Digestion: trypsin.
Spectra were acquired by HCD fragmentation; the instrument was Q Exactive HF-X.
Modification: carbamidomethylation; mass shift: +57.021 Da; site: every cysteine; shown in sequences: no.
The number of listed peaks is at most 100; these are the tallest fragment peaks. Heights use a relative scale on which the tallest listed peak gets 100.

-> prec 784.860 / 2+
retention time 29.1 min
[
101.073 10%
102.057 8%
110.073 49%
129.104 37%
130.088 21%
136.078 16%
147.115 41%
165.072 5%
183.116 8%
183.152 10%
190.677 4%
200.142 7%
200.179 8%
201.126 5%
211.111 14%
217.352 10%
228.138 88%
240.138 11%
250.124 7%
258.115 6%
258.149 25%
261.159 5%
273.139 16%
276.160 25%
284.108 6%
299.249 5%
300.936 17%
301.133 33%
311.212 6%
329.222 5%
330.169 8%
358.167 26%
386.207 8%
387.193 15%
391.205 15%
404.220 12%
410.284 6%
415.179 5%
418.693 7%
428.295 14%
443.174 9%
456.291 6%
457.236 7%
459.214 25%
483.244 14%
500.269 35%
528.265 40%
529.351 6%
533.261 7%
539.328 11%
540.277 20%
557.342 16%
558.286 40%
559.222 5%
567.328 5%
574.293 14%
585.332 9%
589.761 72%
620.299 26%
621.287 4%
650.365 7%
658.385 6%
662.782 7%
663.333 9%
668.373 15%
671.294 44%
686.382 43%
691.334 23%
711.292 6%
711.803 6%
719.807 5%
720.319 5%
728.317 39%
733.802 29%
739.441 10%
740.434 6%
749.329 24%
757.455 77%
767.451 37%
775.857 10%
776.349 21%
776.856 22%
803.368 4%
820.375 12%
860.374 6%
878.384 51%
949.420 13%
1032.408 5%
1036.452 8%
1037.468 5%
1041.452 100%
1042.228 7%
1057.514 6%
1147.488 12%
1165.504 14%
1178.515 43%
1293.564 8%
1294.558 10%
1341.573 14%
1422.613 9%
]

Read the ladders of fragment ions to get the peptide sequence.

The precursor at m/z 784.860, charge 2+, has a neutral mass of 1567.705 Da.

The y ladder begins at 19.018 (water plus a proton) and is read from the C-terminus:
y1 147.115: +128.097 = K
y2 276.160: +129.045 = E
y3 404.220: +128.060 = Q
y4 533.261: +129.041 = E
y5 620.299: +87.038 = S
y7 878.384: +258.085 = perhaps E + E
y8 1041.452: +163.068 = Y
y9 1178.515: +137.063 = H
y10 1341.573: +163.058 = Y
Last y ion to whole peptide (MH+): 227.14 = possibly A + R, or L/I + N, or Q + V

b ladder, starting at 1.007 for a proton, read from the N-terminus:
b2 228.138: +227.131 = possibly A + R, or L/I + N, or Q + V
b3 391.205: +163.067 = Y
b4 528.265: +137.060 = H
b5 691.334: +163.069 = Y
b6 820.375: +129.041 = E
b7 949.420: +129.045 = E
b8 1036.452: +87.032 = S
b9 1165.504: +129.052 = E
b10 1293.564: +128.060 = Q
b11 1422.613: +129.049 = E
Gap from the last b ion to MH+ - H2O: 128.09 = K

What the steps support is {227.131}YHYEESEQEK; they leave the rest open.

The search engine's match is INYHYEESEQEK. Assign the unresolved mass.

- IN: calculated 227.127, observed 227.131
Whole peptide: calculated 1567.679 Da, measured 1567.705.

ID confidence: very high
Matched peaks:
147.115: y1
276.160: y2
404.220: y3
533.261: y4
620.299: y5
878.384: y7
1041.452: y8
1178.515: y9
589.761: y9^2+
1341.573: y10
671.294: y10^2+
728.317: y11^2+
228.138: b2
391.205: b3
528.265: b4
691.334: b5
820.375: b6
949.420: b7
1036.452: b8
1165.504: b9
1293.564: b10
1422.613: b11
711.803: b11^2+
129.104: y1-18
130.088: y1-17
258.149: y2-18
386.207: y3-18
387.193: y3-17
860.374: y7-18
662.782: y10-17^2+
719.807: y11-17^2+
211.111: b2-17
1147.488: b9-18
200.142: a2
500.269: a4
663.333: a5
775.857: precursor-18^2+
776.349: precursor-17^2+
258.115: int. EQ
273.139: int. YH-28
301.133: int. YH
415.179: int. NYH
559.222: int. HYEE
101.073: immonium Q
102.057: immonium E
110.073: immonium H
136.078: immonium Y
776.856: precursor-17^2+ iso1
1294.558: b10 iso1